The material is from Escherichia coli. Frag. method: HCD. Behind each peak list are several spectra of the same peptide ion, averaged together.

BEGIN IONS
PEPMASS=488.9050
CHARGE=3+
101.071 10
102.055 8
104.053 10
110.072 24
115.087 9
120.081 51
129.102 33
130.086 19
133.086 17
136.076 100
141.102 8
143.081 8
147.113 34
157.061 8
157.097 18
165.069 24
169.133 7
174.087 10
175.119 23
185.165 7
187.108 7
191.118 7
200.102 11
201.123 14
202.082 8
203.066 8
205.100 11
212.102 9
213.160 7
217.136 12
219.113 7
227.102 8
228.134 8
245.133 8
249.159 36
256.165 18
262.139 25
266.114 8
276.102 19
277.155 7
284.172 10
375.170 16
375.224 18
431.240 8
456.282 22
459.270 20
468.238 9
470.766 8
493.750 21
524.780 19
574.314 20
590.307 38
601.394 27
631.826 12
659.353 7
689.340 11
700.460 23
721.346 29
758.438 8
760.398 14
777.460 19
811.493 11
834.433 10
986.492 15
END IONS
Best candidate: YLN[Deamidated]SPETDIFHK
Certainty: very strong
Other contenders: none in contention
Molecular formula: C67H97N15O22
Monoisotopic mass: 1463.6933 Da
Backbone bonds with an ion: 7 of 11
Taxon: Escherichia coli
Stretches of unproven order: Y1-L2, N3-S4, P5-E6, D8-I9
Annotation:
147.113 y1
284.172 y2
431.240 y3
659.353 y5
760.398 y6
986.492 y8
493.750 y8^2
277.155 b2
129.102 y1-H2O
130.086 y1-NH3
249.159 a2
102.055 E immonium
110.072 H immonium
120.081 F immonium
136.076 Y immonium